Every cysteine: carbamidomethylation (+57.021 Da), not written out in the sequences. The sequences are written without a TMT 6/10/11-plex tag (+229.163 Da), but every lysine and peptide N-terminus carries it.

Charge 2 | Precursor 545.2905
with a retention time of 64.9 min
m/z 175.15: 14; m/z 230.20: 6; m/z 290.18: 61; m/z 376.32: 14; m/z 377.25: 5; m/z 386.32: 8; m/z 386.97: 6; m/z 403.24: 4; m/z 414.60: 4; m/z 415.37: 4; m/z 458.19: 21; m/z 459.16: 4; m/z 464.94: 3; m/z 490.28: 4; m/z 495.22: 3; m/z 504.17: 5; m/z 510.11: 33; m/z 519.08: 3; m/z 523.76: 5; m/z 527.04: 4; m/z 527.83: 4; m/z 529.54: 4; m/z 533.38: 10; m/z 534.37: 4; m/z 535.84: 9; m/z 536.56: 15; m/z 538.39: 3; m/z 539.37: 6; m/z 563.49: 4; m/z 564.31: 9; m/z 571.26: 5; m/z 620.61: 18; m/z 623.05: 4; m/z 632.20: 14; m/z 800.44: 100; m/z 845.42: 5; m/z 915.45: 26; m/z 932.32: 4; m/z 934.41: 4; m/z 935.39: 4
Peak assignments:
- 175.15: y1
- 290.18: y2
- 632.20: y5
- 458.19: b2
- 571.26: b3
- 800.44: b5
- 915.45: b6
- 536.56: precursor-H2O 2+
- 459.16: b2 isotope
Match: LDINDDR
Estimated confidence: high, 90%
Other candidates: none close
Mods: only the fixed ones
Elemental formula: C42[13C]4H77N12[15N]O17
Precursor error: -0.0 ppm
Matched intensity: 56%
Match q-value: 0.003
Protein match: 40S ribosomal protein S4 (PAPYR_1724, A0ABQ8UVP0)
Protein positions: 246-252
Species: Paratrimastix pyriformis

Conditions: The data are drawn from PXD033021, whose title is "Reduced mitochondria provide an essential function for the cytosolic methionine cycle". The sample is from Paratrimastix pyriformis. Sample conditions: material: cells; tmt channels: differential centrifugation subcellular fractions (LOPIT). Protein cleavage by trypsin. The peptide ions were fragmented by CID; the mass spectrometer was Orbitrap Fusion. The fragment scans are low resolution (about ±0.5 m/z).